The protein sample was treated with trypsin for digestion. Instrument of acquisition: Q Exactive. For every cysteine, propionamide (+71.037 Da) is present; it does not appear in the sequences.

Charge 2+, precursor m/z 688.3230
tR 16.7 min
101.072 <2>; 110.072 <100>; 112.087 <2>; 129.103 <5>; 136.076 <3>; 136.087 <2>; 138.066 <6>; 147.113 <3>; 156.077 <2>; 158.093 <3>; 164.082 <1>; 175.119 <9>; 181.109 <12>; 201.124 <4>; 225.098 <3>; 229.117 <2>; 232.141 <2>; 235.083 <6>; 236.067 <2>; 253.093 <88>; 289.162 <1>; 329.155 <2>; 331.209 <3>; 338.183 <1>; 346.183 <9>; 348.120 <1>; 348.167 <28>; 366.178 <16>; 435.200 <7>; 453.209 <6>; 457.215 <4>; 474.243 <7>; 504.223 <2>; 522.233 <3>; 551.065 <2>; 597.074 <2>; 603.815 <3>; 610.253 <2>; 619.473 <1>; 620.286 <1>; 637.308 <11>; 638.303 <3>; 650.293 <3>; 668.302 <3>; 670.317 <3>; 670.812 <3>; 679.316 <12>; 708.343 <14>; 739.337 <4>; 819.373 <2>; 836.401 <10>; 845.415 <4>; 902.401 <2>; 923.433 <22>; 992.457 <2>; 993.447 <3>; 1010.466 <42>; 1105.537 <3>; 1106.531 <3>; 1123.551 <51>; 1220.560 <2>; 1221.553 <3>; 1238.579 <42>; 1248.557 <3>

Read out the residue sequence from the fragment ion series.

The precursor ion at m/z 688.3230 carries charge 2+, so its neutral mass is 1374.631 Da.

We read the y series from the C-terminus, starting from water plus a proton (19.018):
y1 175.119: +156.101 = R
y2 232.141: +57.022 = G
y3 289.162: +57.021 = G
y4 346.183: +57.021 = G
y5 474.243: +128.060 = Q
y6 637.308: +163.065 = Y
y7 708.343: +71.035 = A
y8 836.401: +128.058 = Q
y9 923.433: +87.032 = S
y10 1010.466: +87.033 = S
y11 1123.551: +113.085 = L/I
y12 1238.579: +115.028 = D
MH+ minus the last y ion: 137.06 = H

Reading the b ions from the N-terminus, with a proton (1.007) as the start:
b2 253.093: +252.086 = tentatively D + H, order unknown
b3 366.178: +113.085 = L/I
b4 453.209: +87.031 = S
b6 668.302: +215.093 = tentatively N + T, or Q + S, order unknown
b7 739.337: +71.035 = A
b8 902.401: +163.064 = Y

The peptide assignment is HDLSSQAYQGGGR, for which the calculated mass is 1374.628 Da. The mass differences alone cannot distinguish L from I.

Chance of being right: 99%
Peak assignments: 101.072 = immonium Q, 110.072 = immonium H, 112.087 = immonium R-NH3, 136.076 = immonium Y, 158.093 = y1-NH3, 175.119 = y1, 201.124 = int. LS, 225.098 = a2, 229.117 = int. DL, 232.141 = y2, 235.083 = b2-H2O, 253.093 = b2, 289.162 = y3, 329.155 = y4-NH3, 338.183 = a3, 346.183 = y4, 348.167 = b3-H2O, 366.178 = b3, 435.200 = b4-H2O, 453.209 = b4, 457.215 = y5-NH3, 474.243 = y5, 522.233 = b5-H2O, 620.286 = y6-NH3, 637.308 = y6, 650.293 = b6-H2O, 668.302 = b6, 679.316 = precursor-H2O²⁺, 708.343 = y7, 739.337 = b7, 819.373 = y8-NH3, 836.401 = y8, 902.401 = b8, 923.433 = y9, 992.457 = y10-H2O, 993.447 = y10-NH3, 1010.466 = y10, 1105.537 = y11-H2O, 1106.531 = y11-NH3, 1123.551 = y11, 1220.560 = y12-H2O, 1221.553 = y12-NH3, 1238.579 = y12